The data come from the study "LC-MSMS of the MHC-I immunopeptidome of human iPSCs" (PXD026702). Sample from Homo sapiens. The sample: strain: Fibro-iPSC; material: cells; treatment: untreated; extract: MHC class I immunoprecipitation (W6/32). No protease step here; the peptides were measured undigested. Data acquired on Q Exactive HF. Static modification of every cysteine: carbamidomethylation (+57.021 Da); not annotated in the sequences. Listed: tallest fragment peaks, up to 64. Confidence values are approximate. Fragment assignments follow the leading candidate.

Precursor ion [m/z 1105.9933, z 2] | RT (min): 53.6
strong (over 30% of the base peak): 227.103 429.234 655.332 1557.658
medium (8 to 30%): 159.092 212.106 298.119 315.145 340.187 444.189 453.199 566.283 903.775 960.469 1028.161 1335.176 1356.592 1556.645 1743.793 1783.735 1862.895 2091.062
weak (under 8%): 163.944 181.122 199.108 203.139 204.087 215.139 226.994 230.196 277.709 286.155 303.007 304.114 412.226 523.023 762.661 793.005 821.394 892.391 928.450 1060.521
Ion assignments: y2 +LA = 203.139, y4 +PE = 429.234, y6 +PE = 655.332, b2 +WQ = 315.145, b3 +E = 444.189, b12 = 1356.592, b14 +AE = 1556.645, b2-NH3 = 298.119, int(PEL) = 340.187, int(EPEP) = 453.199, int(PEPEL) = 566.283, imm. W = 159.092, b14 iso1 = 1557.658
Leading candidate: WQEPDAKGDEAEAEPEPELA (90%)
Modified residues: none
Monoisotopic mass: 2209.9651 Da
Error: +3.1 ppm
Share of listed intensity explained: 53%
Backbone bonds with an ion: 6 of 19
Protein match: Endoplasmic reticulum protein SC65 (P3H4, Q92791)
Location: 418-437
Taxon: Homo sapiens
Observed mass: 2209.972 Da